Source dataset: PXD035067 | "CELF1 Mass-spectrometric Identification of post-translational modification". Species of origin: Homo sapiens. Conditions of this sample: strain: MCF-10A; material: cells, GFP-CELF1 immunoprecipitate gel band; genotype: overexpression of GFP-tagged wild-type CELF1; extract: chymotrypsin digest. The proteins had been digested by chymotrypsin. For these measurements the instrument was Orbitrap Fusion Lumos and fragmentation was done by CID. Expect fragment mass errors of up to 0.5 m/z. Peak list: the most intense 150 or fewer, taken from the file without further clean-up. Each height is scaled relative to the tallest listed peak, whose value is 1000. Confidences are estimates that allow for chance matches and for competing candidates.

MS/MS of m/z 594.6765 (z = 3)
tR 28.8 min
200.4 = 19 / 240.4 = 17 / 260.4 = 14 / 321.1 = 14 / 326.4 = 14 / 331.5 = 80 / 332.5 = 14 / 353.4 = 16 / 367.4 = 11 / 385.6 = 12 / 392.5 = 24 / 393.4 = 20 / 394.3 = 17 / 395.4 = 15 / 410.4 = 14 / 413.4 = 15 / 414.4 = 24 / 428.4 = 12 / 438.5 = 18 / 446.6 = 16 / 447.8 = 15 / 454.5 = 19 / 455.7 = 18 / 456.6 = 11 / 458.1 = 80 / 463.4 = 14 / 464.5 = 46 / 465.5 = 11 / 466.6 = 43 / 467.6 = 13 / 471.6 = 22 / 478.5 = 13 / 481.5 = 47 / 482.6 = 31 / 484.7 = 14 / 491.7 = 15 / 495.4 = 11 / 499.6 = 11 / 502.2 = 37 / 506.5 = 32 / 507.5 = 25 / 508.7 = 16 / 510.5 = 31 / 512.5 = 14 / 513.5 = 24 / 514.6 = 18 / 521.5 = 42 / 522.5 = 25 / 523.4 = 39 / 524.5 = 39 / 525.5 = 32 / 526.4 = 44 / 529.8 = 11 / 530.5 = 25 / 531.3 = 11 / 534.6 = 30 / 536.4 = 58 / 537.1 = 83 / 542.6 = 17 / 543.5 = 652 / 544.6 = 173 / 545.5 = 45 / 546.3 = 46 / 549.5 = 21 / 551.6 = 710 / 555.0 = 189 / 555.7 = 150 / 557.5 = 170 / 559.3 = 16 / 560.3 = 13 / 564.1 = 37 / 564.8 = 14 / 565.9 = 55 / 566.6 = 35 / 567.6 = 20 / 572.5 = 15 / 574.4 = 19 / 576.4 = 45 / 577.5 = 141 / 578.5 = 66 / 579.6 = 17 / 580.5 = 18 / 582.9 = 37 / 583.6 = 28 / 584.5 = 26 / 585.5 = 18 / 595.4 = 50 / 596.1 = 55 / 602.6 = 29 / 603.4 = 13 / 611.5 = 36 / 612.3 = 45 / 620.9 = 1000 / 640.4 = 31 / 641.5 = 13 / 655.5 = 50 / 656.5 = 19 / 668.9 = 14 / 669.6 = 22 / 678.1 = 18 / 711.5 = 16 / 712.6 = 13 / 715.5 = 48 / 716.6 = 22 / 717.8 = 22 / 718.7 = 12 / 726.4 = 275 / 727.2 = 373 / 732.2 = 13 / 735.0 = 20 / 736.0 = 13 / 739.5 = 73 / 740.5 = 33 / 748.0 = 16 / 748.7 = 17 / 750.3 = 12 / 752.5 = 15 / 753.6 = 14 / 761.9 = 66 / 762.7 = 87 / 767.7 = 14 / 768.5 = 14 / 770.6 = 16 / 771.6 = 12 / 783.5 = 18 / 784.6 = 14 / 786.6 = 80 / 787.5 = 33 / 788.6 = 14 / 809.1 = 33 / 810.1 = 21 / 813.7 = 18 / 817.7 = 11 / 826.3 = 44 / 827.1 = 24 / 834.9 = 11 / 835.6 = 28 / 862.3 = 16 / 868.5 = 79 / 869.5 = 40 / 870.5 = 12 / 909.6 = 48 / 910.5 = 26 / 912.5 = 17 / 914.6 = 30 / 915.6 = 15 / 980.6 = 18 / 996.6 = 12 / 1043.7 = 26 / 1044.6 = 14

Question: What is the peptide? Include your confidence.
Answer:
1. RGTLDPVEKALRDAKL (confidence 99%)

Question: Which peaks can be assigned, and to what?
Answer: 458.1 (y8 2+) | 543.5 (b5) | 544.6 (b5 13C) | 640.4 (b6) | 641.5 (b6 13C) | 715.5 (y6) | 716.6 (y6 13C) | 726.4 (b13 2+) | 739.5 (b7) | 740.5 (b7 13C) | 786.6 (y7) | 787.5 (y7 13C) | 868.5 (b8) | 869.5 (b8 13C) | 914.6 (y8) | 915.6 (y8 13C) | 1043.7 (y9) | 1044.6 (y9 13C)